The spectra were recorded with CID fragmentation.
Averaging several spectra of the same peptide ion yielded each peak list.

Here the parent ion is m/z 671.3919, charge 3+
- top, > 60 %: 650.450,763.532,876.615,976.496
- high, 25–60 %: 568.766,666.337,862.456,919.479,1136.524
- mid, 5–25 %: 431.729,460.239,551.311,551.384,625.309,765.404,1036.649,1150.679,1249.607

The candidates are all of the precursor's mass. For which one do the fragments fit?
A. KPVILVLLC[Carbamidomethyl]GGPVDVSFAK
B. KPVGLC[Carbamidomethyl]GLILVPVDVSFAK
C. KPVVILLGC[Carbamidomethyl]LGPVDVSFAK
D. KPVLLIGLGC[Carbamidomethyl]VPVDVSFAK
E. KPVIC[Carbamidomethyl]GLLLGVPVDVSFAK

Option A. Matched b and y ions by option: 18 for A, 6 for B, 12 for C, 7 for D and 6 for E.

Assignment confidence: 99%
Peak annotations:
431.729 y8++
460.239 y9++
551.311 y5
551.384 b5
568.766 y11++
625.309 y12++
650.450 b6
666.337 y6
763.532 b7
765.404 y7
862.456 y8
876.615 b8
919.479 y9
976.496 y10
1036.649 b9
1136.524 y11
1150.679 b11
1249.607 y12